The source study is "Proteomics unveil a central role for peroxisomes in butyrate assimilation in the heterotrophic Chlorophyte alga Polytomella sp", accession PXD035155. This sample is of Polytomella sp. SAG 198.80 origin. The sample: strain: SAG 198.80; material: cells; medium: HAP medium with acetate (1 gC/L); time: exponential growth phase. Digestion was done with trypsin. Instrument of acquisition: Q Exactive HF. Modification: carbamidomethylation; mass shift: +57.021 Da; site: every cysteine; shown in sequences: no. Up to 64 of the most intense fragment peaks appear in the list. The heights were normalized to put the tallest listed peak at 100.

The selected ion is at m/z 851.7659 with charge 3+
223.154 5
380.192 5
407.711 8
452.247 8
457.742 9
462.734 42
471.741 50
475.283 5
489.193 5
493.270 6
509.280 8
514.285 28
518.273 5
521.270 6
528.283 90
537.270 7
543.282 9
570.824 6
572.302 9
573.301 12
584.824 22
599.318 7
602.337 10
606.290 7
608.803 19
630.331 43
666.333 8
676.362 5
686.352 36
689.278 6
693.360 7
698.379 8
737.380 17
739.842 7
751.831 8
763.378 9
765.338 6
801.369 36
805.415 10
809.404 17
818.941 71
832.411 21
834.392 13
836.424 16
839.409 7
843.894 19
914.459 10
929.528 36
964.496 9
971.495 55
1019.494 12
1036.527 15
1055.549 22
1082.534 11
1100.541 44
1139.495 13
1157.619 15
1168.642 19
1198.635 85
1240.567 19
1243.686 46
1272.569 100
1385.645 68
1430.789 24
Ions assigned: 452.247 = y4, 599.318 = y5 +F, 686.352 = y6 +S, 801.369 = y7 +D, 914.459 = y8 +I, 1272.569 = y12, 1385.645 = y13 +L, 380.192 = b3 +HIE, 493.270 = b4 +L, 630.331 = b5 +H, 407.711 = b7^2+ +PS, 471.741 = b8^2+ +Q, 1055.549 = b9 +L, 528.283 = b9^2+, 1168.642 = b10 +L, 584.824 = b10^2+, 462.734 = b8-H2O^2+, 223.154 = a2, 602.337 = a5
Sequences that fit:
1. HIELHPSQLLLGDEGIDSFGTFK [0.99]
PTMs: none | Calculated mass: 2552.2911 Da | Precursor error: -6.0 ppm | Matched intensity: 43% | Bond coverage: 13 of 22 | From protein: Large ribosomal subunit protein bL9c (PPAR00522_LOCUS12098, A0A7S0V342) | Precursor neutral mass: 2552.276 Da